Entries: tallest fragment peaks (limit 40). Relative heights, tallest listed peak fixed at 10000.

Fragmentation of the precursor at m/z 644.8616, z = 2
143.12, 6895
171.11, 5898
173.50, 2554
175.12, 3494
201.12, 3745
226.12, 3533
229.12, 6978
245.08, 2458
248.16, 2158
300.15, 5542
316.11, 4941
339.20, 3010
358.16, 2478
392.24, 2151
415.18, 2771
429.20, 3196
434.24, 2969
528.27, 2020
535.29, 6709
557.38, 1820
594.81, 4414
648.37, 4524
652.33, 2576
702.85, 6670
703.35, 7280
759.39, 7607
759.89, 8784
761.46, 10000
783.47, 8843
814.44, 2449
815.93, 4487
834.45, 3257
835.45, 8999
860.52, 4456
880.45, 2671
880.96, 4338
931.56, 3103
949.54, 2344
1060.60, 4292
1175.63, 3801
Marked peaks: y2 = 248.16 | y3 = 434.24 | y4 = 535.29 | y5 = 648.37 | y6 = 761.46 | y7 = 860.52 | y8 = 931.56 | y9 = 1060.60 | y10 = 1175.63 | b2 = 229.12 | b3 = 358.16 | b4 = 429.20 | b5 = 528.27 | a2 = 201.12 | int(EAV) = 300.15 | int(DEA) = 316.11 | int(DEAV) = 415.18
Best match: IDEAVLITWTK
Conf.: high
PTMs: none
Chemical formula: C60H97N13O18
Calculated monoisotopic mass: 1287.7075 Da
Precursor error: +0.9 ppm
Intensity explained: 41%
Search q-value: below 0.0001
Species: Mus musculus
Observed mass: 1287.709 Da

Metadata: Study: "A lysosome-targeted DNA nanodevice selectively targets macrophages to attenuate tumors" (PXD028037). Organism of origin: Mus musculus. Cleaved with trypsin. Acquisition details: instrument Orbitrap Fusion Lumos, fragmentation HCD.